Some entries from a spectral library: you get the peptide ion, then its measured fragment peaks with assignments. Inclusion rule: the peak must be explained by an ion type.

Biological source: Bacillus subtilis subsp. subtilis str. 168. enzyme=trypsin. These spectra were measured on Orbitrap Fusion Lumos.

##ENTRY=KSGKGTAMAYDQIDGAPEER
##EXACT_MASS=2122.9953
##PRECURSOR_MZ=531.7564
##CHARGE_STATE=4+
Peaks
129.066:43 [int(GA)] 136.076:83 [immonium Y] 173.056:47 [int(DG)] 216.098:70 [int(DQ-CO)] 229.118:50 [int(ID)] 244.093:68 [int(DQ)] 265.632:292 [y4++] 279.098:38 [int(YD)]
304.162:112 [y2] 413.533:127 [b12+++] 416.722:57 [b9++] 433.206:39 [y3] 451.228:69 [b13+++] 489.570:80 [b14+++] 498.253:148 [b10++] 508.577:81 [b15+++]
555.767:282 [b11++] 601.294:74 [y5] 610.791:81 [b12-H2O++] 611.285:44 [b12-NH3++] 619.796:999 [b12++] 658.316:359 [y6] 676.337:103 [b13++] 755.333:56 [y7-H2O]
762.363:231 [b15++] 773.343:639 [y7] 797.881:41 [b16++] 798.385:51 [b16++ 13C] 832.432:49 [b9] 886.427:66 [y8]
Reliability: 99%